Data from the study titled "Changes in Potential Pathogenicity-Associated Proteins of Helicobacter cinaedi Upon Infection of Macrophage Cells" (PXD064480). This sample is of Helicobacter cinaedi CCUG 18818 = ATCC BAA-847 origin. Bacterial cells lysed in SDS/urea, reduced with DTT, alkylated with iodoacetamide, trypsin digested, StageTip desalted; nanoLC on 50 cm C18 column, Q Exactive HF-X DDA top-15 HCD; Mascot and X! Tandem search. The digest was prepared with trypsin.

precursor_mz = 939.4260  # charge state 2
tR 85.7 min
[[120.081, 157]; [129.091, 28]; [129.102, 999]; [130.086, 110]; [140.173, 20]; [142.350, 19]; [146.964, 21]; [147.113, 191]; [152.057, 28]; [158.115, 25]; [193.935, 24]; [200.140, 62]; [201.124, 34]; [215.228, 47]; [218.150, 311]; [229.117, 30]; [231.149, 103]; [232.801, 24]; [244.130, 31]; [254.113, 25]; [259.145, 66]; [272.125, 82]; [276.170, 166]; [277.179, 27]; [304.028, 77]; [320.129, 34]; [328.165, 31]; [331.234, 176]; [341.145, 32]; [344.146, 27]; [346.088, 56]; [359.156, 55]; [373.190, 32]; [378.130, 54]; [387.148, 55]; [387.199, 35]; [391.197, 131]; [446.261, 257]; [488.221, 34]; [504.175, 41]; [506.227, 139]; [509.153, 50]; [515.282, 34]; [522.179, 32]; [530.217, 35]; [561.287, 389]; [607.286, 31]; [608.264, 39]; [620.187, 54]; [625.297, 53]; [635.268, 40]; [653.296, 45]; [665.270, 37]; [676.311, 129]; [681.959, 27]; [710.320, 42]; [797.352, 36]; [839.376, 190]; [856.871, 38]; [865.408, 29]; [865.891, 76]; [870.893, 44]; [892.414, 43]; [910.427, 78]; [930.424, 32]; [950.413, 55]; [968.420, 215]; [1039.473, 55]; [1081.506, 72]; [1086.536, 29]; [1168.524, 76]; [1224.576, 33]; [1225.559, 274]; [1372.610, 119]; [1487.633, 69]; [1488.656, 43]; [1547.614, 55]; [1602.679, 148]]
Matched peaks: 147.113 y1, 218.150 y2, 331.234 y3, 446.261 y4, 561.287 y5, 676.311 y6, 839.376 y7, 968.420 y8, 1081.506 y9, 1168.524 y10, 1225.559 y11, 1372.610 y12, 1602.679 y14, 865.891 y15++, 276.170 b2, 391.197 b3, 506.227 b4, 653.296 b5, 710.320 b6, 797.352 b7, 910.427 b8, 1039.473 b9, 1547.614 b13, 129.102 y1-H2O, 130.086 y1-NH3, 200.140 y2-H2O, 201.124 y2-NH3, 950.413 y8-H2O, 259.145 b2-NH3, 373.190 b3-H2O, 892.414 b8-H2O, 625.297 a5, 930.424 prec-H2O++, 229.117 internal DI, 244.130 internal KD, 344.146 internal N[+0.9840]DI, 346.088 internal DN[+0.9840]D, 359.156 internal KDD, 378.130 internal DDF, 509.153 internal YDN[+0.9840]D, 120.081 imm(F)
Candidate sequences:
1. FKDDFGSIEYDN[+0.9840]DIAK (high)
Theoretical neutral mass: 1876.8367 Da | Error: +0.4 ppm | Share of listed intensity explained: 79% | Species: Helicobacter cinaedi | Residues whose order the peaks leave open: none